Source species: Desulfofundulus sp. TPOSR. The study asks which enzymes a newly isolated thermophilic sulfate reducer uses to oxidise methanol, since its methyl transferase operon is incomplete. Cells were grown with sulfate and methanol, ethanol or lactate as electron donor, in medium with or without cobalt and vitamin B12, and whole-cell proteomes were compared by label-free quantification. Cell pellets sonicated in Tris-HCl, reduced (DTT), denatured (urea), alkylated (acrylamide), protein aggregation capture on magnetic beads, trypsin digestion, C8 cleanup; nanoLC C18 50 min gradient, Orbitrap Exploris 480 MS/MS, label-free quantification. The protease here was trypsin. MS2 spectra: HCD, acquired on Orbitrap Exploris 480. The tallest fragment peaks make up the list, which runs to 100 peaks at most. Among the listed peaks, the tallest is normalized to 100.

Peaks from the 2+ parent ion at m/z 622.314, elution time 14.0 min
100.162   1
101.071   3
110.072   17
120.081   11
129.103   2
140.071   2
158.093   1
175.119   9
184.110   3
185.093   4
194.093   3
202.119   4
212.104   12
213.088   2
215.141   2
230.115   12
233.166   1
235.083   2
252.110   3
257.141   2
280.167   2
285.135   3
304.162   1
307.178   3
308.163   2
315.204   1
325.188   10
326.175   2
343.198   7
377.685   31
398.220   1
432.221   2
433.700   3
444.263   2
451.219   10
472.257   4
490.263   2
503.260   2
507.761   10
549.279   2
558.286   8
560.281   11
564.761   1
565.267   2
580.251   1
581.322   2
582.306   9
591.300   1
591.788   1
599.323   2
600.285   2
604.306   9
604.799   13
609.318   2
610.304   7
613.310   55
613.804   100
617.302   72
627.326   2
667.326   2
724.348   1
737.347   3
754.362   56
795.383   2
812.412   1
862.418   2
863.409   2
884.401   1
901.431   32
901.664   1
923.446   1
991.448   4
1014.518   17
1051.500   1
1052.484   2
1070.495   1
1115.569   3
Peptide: QTLFHGGAQER
Match probability: 0.99
Matched intensity: 86% | Backbone bonds with an ion: 10 of 10 | From protein: Cysteine desulfurase IscS (iscS, A0A1M6IDC8) | Protein positions: 223-233 | Measured neutral mass: 1242.613 Da | Order taken from the database: none
Fragment ions: 613.80: prec-NH3^2 | 617.30: y6 | 754.36: y7 | 613.31: prec-H2O^2 | 901.43: y8 | 377.69: y7^2 | 1014.52: y9 | 110.07: H immonium | 230.12: b2 | 212.10: b2-H2O | 560.28: y5 | 120.08: F immonium | 451.22: y8^2 | 507.76: y9^2 | 325.19: b3-H2O | 175.12: y1 | 558.29: y10^2 | 610.30: b5-NH3 | 343.20: b3 | 472.26: b4-H2O | 202.12: a2 | 101.07: a1 | 285.14: int. FH | 252.11: int. HGG | 1115.57: y10 | 667.33: b6-NH3 | 609.32: b5-H2O | 627.33: b5 | 490.26: b4 | 503.26: y4 | 257.14: int. FH-CO | 215.14: int. TL | 213.09: b2-NH3 | 432.22: y3 | 795.38: b8-NH3 | 326.18: b3-NH3 | 549.28: y10-H2O^2 | 1052.48: b10-NH3 | 315.20: a3 | 158.09: y1-NH3 | 884.40: y8-NH3 | 398.22: int. LFH | 304.16: y2 | 812.41: b8 | 724.35: b7-NH3 | 1051.50: b10-H2O | 923.45: b9-NH3